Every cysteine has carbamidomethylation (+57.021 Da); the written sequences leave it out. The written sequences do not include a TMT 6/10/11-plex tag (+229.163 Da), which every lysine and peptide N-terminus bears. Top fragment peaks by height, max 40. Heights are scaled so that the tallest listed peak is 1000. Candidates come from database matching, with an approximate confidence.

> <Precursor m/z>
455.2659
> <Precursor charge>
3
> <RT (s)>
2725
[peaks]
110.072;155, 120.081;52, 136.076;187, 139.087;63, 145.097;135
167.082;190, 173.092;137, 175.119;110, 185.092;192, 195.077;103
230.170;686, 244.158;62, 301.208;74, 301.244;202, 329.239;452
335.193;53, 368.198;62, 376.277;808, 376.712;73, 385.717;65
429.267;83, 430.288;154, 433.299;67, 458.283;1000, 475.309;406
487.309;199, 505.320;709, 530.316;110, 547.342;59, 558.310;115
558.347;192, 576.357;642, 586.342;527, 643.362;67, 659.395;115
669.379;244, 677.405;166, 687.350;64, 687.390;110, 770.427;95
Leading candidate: VEQTTAEK 99%
Modifications: only the fixed ones; Monoisotopic mass: 1362.7760 Da; Backbone bonds with an ion: 7 of 7; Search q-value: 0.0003; Source protein: GH17623p (CG3364, Q7K332); Species: Drosophila melanogaster; Neutral mass: 1362.776 Da
Fragment annotation:
376.277 y1+ +K
505.320 y2+ +E
576.357 y3+ +A
677.405 y4+ +T
329.239 b1+ +V
458.283 b2+ +E
586.342 b3+ +Q
687.390 b4+ +T
487.309 y2-H2O+
244.158 y2-H2O++
659.395 y4-H2O+
669.379 b4-H2O+
770.427 b5-H2O+
301.244 a1+
430.288 a2+
558.347 a3+
145.097 int. TA-CO
173.092 int. TA
230.170 intact tag

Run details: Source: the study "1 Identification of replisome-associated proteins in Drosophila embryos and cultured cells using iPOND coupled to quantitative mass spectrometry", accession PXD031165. Sampled organism(s): Drosophila melanogaster. EdU pulse (about 10 min) or thymidine chase (30 min), formaldehyde fixation, click biotinylation, streptavidin capture; trypsin digestion, TMT10plex labelling, MudPIT LC-MS/MS on Exploris 480 (embryos) or Q Exactive HF (S2 cells), Proteome Discoverer search results. Conditions of this sample: extract: iPOND streptavidin pull-down of EdU-labelled nascent chromatin; multiplexed conditions: EdU pulse and thymidine chase replicates. Digestion enzyme: trypsin. The spectra were recorded with HCD fragmentation.